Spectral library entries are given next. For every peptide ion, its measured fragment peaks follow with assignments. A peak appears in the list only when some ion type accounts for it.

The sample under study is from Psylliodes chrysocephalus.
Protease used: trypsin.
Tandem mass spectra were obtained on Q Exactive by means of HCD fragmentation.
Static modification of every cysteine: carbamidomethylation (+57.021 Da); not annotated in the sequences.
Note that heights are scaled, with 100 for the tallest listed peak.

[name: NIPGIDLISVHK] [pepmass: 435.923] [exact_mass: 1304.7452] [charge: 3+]
110.0716 | 14 imm(H);
129.1024 | 15 y1-H2O;
130.0864 | 9 y1-NH3;
147.1127 | 20 y1;
200.1393 | 100 a2;
228.1342 | 13 b2;
266.1603 | 7 y2-H2O;
268.1649 | 8 internal-IPG;
284.1712 | 14 y2;
383.1914 | 17 internal-PGID;
470.2724 | 13 y4;
496.2791 | 7 internal-PGIDL;
530.8101 | 3 y10-H2O++;
531.3124 | 4 y10-H2O++ M+1;
539.8172 | 27 y10++;
583.3553 | 8 y5;
696.4427 | 7 y6;
811.4687 | 12 y7;
924.5477 | 3 y8;
981.5667 | 10 y9
Confidence: high

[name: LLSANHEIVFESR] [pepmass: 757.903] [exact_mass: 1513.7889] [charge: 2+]
110.0716 | 13 imm(H);
158.0924 | 5 y1-NH3;
175.1189 | 21 y1;
199.1806 | 53 a2;
227.1754 | 27 b2;
245.1245 | 6 y2-NH3;
252.1095 | 5 internal-NH;
262.1509 | 69 y2;
267.1089 | 5 internal-HE;
273.1175 | 6 internal-SAN;
296.1967 | 11 b3-H2O;
314.2072 | 16 b3;
367.2355 | 8 b4-H2O;
386.2021 | 5 internal-LSAN;
391.1927 | 12 y3;
410.1782 | 5 internal-SANH;
499.2874 | 5 b5;
508.7617 | 28 y8++;
538.2621 | 29 y4;
557.2703 | 5 y9-NH3++;
565.7831 | 22 y9++;
592.7903 | 6 y10-NH3++;
601.3027 | 18 y10++;
635.8141 | 10 y11-H2O++;
637.3314 | 37 y5;
644.8178 | 100 y11++;
692.3522 | 6 y12-H2O++;
692.8466 | 9 y12-NH3++;
701.3597 | 34 y12++;
748.3669 | 5 b7-NH3;
748.8979 | 23 p-H2O++;
749.3909 | 62 p-NH3++;
750.4139 | 48 y6;
765.3896 | 20 b7;
861.4416 | 7 b8-NH3;
878.4773 | 14 b8;
879.4583 | 61 y7;
977.5434 | 11 b9;
1016.5165 | 42 y8;
1124.6118 | 4 b10;
1130.5613 | 26 y9;
1201.5962 | 12 y10;
1253.6522 | 11 b11;
1271.6046 | 6 y11-NH3;
1288.6281 | 38 y11
Confidence: high

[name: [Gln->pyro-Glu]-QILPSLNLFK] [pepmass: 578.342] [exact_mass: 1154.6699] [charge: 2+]
84.0816 | 2 imm(K-NH3);
86.0969 | 71 imm(L/I);
120.0806 | 10 imm(F);
129.1022 | 6 y1-H2O;
130.0863 | 5 y1-NH3;
147.1128 | 12 y1;
157.0968 | 3 internal-PS-CO;
167.0822 | 2 internal-PS-H2O;
185.0914 | 5 internal-PS;
197.1284 | 8 a2;
225.1236 | 2 b2;
228.1348 | 4 internal-LN;
294.1806 | 9 y2;
338.2069 | 3 b3;
407.2646 | 2 y3;
409.7416 | 100 y7++;
412.2179 | 7 internal-PSLN;
466.2820 | 2 y8++;
521.3043 | 7 y4;
525.3017 | 9 internal-PSLNL;
634.3951 | 9 y5;
672.3677 | 2 internal-PSLNLF;
703.4191 | 2 y6-H2O;
721.4233 | 26 y6;
731.4025 | 1 b7-H2O;
818.4777 | 51 y7
Confidence: high

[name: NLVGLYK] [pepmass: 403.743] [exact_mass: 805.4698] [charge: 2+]
72.0814 | 19 imm(V);
84.0813 | 13 imm(K-NH3);
86.0969 | 71 imm(L/I);
87.0559 | 10 a1;
129.1022 | 25 y1-H2O;
130.0862 | 13 y1-NH3;
136.0757 | 23 imm(Y);
143.1179 | 12 internal-GL-CO;
147.1127 | 28 y1;
171.1128 | 9 internal-GL;
200.1393 | 100 a2;
228.1342 | 23 b2;
270.1812 | 7 internal-LVG;
292.1645 | 4 y2-H2O;
293.1487 | 3 y2-NH3;
310.1758 | 29 y2;
327.2015 | 4 b3;
423.2589 | 6 y3;
480.2818 | 31 y4;
579.3487 | 27 y5
Confidence: high

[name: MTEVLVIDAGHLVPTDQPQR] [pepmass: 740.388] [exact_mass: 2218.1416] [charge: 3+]
175.1190 | 8 y1;
185.1651 | 7 internal-VL-CO;
201.1239 | 7 internal-EV-CO;
205.1006 | 24 a2;
213.1600 | 11 internal-VL;
215.0849 | 25 b2-H2O;
229.1176 | 7 internal-EV;
231.0967 | 10 internal-TE;
233.0957 | 22 b2;
330.1651 | 14 internal-TEV;
342.2017 | 9 internal-EVL;
344.1273 | 31 b3-H2O;
362.1378 | 34 b3;
400.2316 | 9 y3;
421.2120 | 8 y7++;
433.2122 | 10 a4;
461.2067 | 22 b4;
528.2899 | 36 y4;
556.2780 | 5 b5-H2O;
574.2901 | 7 b5;
595.8203 | 7 y10++;
659.8502 | 8 y12++;
717.3602 | 13 y13++;
773.9036 | 26 y14++;
823.4379 | 34 y15++;
841.4164 | 100 y7;
879.9794 | 43 y16++;
929.5138 | 18 y17++;
940.4842 | 30 y8;
985.5168 | 5 y18-NH3++;
994.0356 | 18 y18++;
1044.5571 | 10 y19++;
1053.5714 | 21 y9;
1247.6552 | 10 y11
Confidence: high

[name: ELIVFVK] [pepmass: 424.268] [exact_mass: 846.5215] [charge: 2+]
72.0814 | 20 imm(V);
84.0450 | 5 imm(E-H2O);
84.0813 | 6 imm(K-NH3);
86.0969 | 100 imm(L/I);
102.0552 | 7 a1;
120.0809 | 81 imm(F);
129.1022 | 10 y1-H2O;
130.0865 | 7 y1-NH3;
147.1129 | 22 y1;
185.1647 | 7 internal-IV-CO;
199.1806 | 16 internal-LI-CO;
213.1600 | 6 internal-IV;
215.1388 | 26 a2;
219.1492 | 6 internal-VF-CO;
225.1235 | 7 b2-H2O;
227.1745 | 10 internal-LI;
228.1750 | 1 internal-LI M+1;
243.1344 | 7 b2;
246.1810 | 15 y2;
247.1442 | 8 internal-VF;
303.2051 | 3 y5++;
338.2067 | 9 b3-H2O;
360.2296 | 5 internal-IVF;
393.2492 | 32 y3;
437.2746 | 3 b4-H2O;
492.3181 | 25 y4;
605.4008 | 12 y5
Confidence: high